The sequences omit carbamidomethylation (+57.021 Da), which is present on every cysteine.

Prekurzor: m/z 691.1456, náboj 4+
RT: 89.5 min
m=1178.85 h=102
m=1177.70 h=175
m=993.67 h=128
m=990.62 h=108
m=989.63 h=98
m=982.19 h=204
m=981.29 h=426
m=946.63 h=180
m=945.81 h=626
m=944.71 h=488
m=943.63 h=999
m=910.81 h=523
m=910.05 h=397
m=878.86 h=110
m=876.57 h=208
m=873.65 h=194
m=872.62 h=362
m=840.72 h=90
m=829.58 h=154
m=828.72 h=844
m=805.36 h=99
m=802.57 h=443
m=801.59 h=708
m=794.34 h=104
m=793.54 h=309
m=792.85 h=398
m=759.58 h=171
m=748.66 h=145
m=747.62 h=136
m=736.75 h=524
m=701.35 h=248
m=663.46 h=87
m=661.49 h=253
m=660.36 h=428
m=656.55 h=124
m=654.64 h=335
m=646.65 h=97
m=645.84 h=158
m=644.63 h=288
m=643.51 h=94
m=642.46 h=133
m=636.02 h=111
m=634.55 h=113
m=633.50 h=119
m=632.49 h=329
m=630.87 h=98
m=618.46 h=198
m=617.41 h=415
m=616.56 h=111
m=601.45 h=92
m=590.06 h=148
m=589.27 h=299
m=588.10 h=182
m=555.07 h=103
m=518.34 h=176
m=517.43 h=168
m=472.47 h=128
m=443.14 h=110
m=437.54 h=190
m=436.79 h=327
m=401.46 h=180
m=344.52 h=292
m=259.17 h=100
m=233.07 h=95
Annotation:
517.43,y4
632.49,y5
747.62,y6
876.57,y7
989.63,y8
588.10,y10++
644.63,y11++
701.35,y12++
736.75,y13++
792.85,y14++
828.72,y15++
910.05,y16++
945.81,y17++
981.29,y18++
654.64,y18+++
518.34,b4
617.41,b5
801.59,b7
401.46,b7++
872.62,b8
436.79,b8++
472.47,b9++
1177.70,b11
943.63,b9 or b18++
618.46,b5 isotope
633.50,y5 isotope
802.57,b7 isotope
873.65,b8 isotope
1178.85,b11 isotope
Top candidate: RPYTVAIAAYALALLGKLEDDRLTK (prob. 99%)
Molecular formula: C126H209N33O36
Calculated mass: 2760.5538 Da
Mass error: -0.2 ppm
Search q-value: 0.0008
Residues whose order the peaks leave open: R1-T4, A6-I7, G16-K17, R22-K25

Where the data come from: Species: Ovis aries. Sample details: strain: Ile-de-France; material: granulosa cells from preovulatory follicles; fraction: gel band 2. The protease here was trypsin. Spectra were acquired on LTQ Orbitrap Velos. MS2 resolution: low (0.5 m/z tolerance).